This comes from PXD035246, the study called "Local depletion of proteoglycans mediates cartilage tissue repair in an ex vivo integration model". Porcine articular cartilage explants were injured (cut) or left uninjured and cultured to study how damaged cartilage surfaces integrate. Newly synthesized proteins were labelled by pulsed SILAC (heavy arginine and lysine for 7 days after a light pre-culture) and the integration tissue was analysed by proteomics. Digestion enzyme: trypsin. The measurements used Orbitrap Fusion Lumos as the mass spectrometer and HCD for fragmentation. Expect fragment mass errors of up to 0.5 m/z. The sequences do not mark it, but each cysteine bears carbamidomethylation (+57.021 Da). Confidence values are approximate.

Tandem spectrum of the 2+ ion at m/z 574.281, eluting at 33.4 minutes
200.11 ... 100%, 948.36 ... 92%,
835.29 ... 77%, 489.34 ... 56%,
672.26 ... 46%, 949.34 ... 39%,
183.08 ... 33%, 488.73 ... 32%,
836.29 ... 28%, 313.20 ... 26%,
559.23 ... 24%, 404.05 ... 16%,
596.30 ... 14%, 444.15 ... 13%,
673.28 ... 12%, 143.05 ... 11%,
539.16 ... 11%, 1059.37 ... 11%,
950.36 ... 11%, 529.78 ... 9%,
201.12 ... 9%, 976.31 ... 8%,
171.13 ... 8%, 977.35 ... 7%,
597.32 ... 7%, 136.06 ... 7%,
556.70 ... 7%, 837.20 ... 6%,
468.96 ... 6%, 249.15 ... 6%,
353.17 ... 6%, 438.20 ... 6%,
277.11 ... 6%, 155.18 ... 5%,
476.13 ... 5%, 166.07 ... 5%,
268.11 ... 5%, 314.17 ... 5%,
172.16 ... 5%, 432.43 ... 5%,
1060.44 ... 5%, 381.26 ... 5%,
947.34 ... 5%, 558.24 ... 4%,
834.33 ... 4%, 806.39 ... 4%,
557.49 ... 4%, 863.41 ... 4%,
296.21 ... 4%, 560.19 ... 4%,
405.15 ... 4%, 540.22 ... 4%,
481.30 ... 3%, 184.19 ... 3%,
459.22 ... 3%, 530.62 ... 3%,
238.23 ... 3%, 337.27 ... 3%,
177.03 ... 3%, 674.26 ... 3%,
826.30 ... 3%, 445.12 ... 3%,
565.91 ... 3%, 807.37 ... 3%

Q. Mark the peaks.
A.
| m/z | ion |
|---|---|
| 136.06 | immonium Y |
| 155.18 | y1+ |
| 183.08 | b2-NH3+ |
| 200.11 | b2+ |
| 296.21 | b3-NH3+ |
| 313.20 | b3+ |
| 444.15 | y3+ |
| 445.12 | y3+ M+1 |
| 459.22 | b4-NH3+ |
| 476.13 | b4+ |
| 529.78 | y8-H2O++ |
| 539.16 | y8++ |
| 559.23 | y4+ |
| 560.19 | y4+ M+1 |
| 672.26 | y5+ |
| 673.28 | y5+ M+1 |
| 835.29 | y6+ |
| 836.29 | y6+ M+1 |
| 948.36 | y7+ |
| 949.34 | y7+ M+1 |
| 976.31 | b8-NH3+ |
| 1059.37 | y8-NH3+ |
| 1060.44 | y8-NH3+ M+1 |

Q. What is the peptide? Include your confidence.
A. AQLYIDCEK[Label:13C(6)15N(2)]
Match confidence: 99%
Competing matches: none in contention

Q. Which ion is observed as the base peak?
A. mz=200.11; ion=b2+; description=the first 2 residues (AQ), charge 1+